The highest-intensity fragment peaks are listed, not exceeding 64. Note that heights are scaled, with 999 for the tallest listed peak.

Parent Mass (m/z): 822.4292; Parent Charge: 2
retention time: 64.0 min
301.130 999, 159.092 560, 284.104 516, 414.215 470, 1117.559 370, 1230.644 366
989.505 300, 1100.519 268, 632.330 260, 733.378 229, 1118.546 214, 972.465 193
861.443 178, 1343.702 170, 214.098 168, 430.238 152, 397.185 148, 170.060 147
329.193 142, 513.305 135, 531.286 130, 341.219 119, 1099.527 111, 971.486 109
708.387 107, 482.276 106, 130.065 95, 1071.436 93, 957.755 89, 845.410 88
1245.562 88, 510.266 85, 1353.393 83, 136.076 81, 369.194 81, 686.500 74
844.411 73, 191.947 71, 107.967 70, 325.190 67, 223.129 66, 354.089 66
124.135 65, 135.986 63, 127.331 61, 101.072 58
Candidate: WNLLQQQTTTTSSK[Label:13C(6)15N(2)] (prob. 0.99)
Modifications: a heavy SILAC label on K14; Chemical formula: C64[13C]6H114N18[15N]2O25; Monoisotopic mass: 1642.8406 Da; Share of listed intensity explained: 73%; Cleavages seen: 10 of 13; Protein match: Keratin, type II cytoskeletal 4 (KRT4, P19013); Protein positions: 169-182; Organism: Homo sapiens; Neutral mass: 1642.844 Da; Order taken from the database: W1-N2, S12-K14
Peak annotations: 101.072: Imm-Q; 159.092: Imm-W; 284.104: b2-17; 301.130: b2; 329.193: y3; 341.219: int NLL; 397.185: b3-17; 414.215: b3; 430.238: y4; 510.266: b4-17; 531.286: y5; 632.330: y6; 733.378: y7; 844.411: y8-17; 861.443: y8; 971.486: y9-18; 972.465: y9-17; 989.505: y9; 1099.527: y10-18; 1100.519: y10-17; 1117.559: y10; 1230.644: y11; 1343.702: y12

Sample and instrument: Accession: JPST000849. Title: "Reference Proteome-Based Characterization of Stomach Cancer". The sample under study is from Homo sapiens. Conditions of this sample: strain: SNU-1; material: cells; health: stomach cancer; fraction: fraction 7. The digesting enzyme was trypsin. Acquired on Q Exactive with HCD.